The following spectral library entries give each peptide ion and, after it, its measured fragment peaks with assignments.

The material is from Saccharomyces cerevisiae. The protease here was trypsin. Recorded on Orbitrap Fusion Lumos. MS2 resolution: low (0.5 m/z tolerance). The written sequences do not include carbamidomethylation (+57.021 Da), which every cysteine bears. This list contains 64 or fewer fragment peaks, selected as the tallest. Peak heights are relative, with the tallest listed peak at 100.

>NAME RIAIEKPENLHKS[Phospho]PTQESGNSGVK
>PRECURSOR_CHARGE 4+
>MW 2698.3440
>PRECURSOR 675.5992
m/z	intensidade %	atribuição
129.2	41	a1
147.1	25	y1
199.2	81
227.2	20
349.3	24
433.3	18
463.2	19
477.5	32	b12+++
478.2	19
482.0	14
511.1	15
516.3	16
527.1	15
552.6	23
557.8	15
560.5	21
561.5	15
565.4	14	b5-H2O or b14+++
566.5	23
567.5	15
568.9	19
582.6	16
583.4	38	b5
584.5	18	b5 iso1
586.7	26
600.3	23
602.6	14
631.2	20
638.0	17
642.1	18
646.7	32
647.5	19
648.4	26	y7
649.4	20
651.4	100	prec-H3PO4++++
652.4	43
658.4	19
660.4	18
671.5	28
680.3	19
689.3	18
693.0	20
694.9	16
695.5	22
697.3	51
698.4	26
701.5	17
711.5	45	b6
712.5	16	b6 iso1
713.8	17
715.6	36	b12++
719.3	23
720.5	15
722.0	19
727.7	28
728.4	18
733.7	27
741.2	17
760.4	19	y8-NH3
777.4	31	y8
778.4	18	y8 iso1
865.5	22
905.3	20	y9
946.6	15	y17++
Confidence in the match: 0.85
Other candidates: RIAIEKPENLHKSPT[Phospho]QESGNSGVK 0.15